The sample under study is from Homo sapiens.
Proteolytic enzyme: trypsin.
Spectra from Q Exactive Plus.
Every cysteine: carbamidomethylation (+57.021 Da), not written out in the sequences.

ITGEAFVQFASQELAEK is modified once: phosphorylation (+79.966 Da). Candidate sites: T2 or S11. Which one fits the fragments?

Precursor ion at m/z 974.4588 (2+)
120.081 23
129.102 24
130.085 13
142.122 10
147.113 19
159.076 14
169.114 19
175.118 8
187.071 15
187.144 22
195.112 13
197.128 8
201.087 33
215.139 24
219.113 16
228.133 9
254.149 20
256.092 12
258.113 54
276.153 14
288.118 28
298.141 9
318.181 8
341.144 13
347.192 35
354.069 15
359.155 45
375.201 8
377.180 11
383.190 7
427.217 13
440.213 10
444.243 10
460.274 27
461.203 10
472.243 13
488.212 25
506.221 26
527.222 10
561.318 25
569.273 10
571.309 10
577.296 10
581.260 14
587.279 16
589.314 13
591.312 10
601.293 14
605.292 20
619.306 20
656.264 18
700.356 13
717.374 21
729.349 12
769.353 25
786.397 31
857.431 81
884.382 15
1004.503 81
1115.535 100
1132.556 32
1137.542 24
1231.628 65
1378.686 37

b2 at 215.139, b6 at 619.306 and y7 at 884.382: consistent with S11, not with T2. S11 carries the modification: ITGEAFVQFAS(ph)QELAEK.

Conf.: 99%
Peak identities:
1004.50  y9-H3PO4
857.43  y8-H3PO4
1231.63  y11-H3PO4
359.16  internal TGEA
1378.69  y12-H3PO4
347.19  y3
201.09  internal EA
1132.56  y10-H3PO4
786.40  y7-H3PO4
288.12  internal TGE
460.27  y4
215.14  b2
129.10  y1-H2O
120.08  Imm-F
187.14  a2
717.37  y6
254.15  b3-H2O
619.31  b6
147.11  y1
219.11  internal AF
187.07  internal GE
884.38  y7
276.15  y2
601.29  b6-H2O
159.08  internal TG
472.24  b5
700.36  b7-H2O
130.09  y1-NH3
589.31  y5
444.24  a5
591.31  a6
571.31  y5-H2O
228.13  internal VQ
197.13  b2-H2O
375.20  internal FVQ
318.18  internal AFV
383.19  b4-H2O